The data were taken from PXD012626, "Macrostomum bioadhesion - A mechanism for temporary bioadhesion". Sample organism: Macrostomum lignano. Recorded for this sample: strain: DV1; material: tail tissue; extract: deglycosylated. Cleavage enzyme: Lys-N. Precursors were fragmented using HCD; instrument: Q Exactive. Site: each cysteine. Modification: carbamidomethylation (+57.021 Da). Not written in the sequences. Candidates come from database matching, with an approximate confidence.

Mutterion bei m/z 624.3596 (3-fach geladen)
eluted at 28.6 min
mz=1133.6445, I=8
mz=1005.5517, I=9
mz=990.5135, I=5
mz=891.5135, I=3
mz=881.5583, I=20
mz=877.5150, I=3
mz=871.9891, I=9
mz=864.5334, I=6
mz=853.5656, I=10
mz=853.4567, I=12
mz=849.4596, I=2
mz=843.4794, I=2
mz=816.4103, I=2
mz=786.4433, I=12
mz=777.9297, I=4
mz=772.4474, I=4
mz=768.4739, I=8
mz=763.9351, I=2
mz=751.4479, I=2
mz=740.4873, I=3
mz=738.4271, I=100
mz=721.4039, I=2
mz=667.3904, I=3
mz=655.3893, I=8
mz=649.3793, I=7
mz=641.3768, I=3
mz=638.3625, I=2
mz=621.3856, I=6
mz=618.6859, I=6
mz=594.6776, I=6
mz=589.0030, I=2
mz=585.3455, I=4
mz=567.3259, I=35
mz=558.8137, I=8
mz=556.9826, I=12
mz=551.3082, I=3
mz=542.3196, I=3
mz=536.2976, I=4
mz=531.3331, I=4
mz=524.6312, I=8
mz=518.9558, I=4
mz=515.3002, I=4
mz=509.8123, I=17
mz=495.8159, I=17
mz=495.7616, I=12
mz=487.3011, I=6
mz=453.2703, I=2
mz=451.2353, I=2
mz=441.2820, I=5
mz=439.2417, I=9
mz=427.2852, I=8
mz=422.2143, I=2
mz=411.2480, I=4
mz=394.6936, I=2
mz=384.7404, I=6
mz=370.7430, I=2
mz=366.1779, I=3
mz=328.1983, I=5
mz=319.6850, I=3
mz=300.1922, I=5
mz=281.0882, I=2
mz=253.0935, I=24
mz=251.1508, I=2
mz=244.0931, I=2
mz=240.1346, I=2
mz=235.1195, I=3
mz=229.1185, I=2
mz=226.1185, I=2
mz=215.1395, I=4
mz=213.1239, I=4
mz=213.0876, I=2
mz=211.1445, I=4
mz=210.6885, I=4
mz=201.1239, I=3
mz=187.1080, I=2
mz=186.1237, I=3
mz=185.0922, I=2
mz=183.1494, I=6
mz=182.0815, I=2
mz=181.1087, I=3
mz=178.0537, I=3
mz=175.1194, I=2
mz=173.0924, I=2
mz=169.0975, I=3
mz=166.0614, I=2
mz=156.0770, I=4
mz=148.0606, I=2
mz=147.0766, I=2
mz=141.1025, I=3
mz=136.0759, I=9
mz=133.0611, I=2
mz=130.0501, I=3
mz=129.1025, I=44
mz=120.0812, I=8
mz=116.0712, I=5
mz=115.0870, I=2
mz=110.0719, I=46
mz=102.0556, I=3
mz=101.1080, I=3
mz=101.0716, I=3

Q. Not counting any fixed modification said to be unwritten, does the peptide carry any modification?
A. No reportable modification.

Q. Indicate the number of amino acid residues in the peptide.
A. 18 residues.

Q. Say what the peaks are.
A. 101.1080 = a1 | 110.0719 = H immonium | 169.0975 = b2-NH3 | 183.1494 = internal PL-CO | 185.0922 = internal DP-CO | 186.1237 = b2 | 201.1239 = internal DI-CO | 211.1445 = internal PL | 213.0876 = internal DP | 226.1185 = internal GAP | 229.1185 = internal DI | 251.1508 = internal IH | 253.0935 = internal HD | 300.1922 = y3 | 319.6850 = b6-NH3++ | 328.1983 = b6++ | 366.1779 = internal IHD | 384.7404 = b7++ | 439.2417 = internal PGRGA | 441.2820 = b8++ | 495.7616 = y10++ | 509.8123 = b9++ | 536.2976 = internal PGRGAP | 558.8137 = b10-NH3++ | 567.3259 = b10++ | 618.6859 = parent-NH3+++ | 638.3625 = b6-NH3 | 641.3768 = y7 | 655.3893 = b6 | 721.4039 = y8-NH3 | 738.4271 = y8 | 751.4479 = b7-NH3 | 768.4739 = b7 | 777.9297 = b15-NH3++ | 786.4433 = b15++ | 843.4794 = y16++ | 853.4567 = y9 | 853.5656 = a8 | 864.5334 = b8-NH3 | 871.9891 = y17++ | 881.5583 = b8 | 891.5135 = b17++ | 990.5135 = y10 | 1133.6445 = b10

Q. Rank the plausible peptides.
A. KGVVRDIIHDPGRGAPLA
Certainty: 99%
Alternative assignments: none in contention